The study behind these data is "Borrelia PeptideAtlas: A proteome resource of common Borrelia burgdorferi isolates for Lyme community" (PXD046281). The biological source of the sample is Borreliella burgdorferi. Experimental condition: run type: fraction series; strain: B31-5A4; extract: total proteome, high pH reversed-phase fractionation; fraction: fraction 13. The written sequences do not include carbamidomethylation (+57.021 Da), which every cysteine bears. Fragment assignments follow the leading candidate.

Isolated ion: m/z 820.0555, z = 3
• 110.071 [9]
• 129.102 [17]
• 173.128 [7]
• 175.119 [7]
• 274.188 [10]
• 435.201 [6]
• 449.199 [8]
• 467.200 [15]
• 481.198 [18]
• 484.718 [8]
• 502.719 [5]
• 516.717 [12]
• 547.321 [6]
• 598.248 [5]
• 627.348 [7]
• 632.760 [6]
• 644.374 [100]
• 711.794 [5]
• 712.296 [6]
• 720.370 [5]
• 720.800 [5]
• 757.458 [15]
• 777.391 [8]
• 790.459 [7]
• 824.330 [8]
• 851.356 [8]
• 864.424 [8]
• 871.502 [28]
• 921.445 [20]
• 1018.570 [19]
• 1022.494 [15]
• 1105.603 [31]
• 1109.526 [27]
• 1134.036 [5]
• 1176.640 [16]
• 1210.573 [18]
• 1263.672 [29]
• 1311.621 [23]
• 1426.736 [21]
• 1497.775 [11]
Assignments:
175.119: y1
547.321: y5
644.374: y6
757.458: y7
871.502: y8
1018.570: y9
1105.603: y10
1176.640: y11
1263.672: y12
1426.736: y13
1497.775: y14
824.330: b7
481.198: b8^2
516.717: b9^2
598.248: b10^2
720.800: b13^2
851.356: b15^2
627.348: y6-NH3
632.760: b11-H2O^2
711.794: b13-H2O^2
110.071: H immonium
712.296: b13-H2O^2 iso1
Sequence: KSNEM[Oxidation]M[Oxidation]AHAYSASFNIPTTGLR
Est. probability: 0.99
Lower-ranked matches: none in contention
Mods: oxidation on M5 and oxidation on M6
Monoisotopic mass: 2457.1417 Da
Intensity explained: 64%
Bonds covered: 12 of 21
Precursor neutral mass: 2457.145 Da
Order taken from the database: K1-A7, T18-L21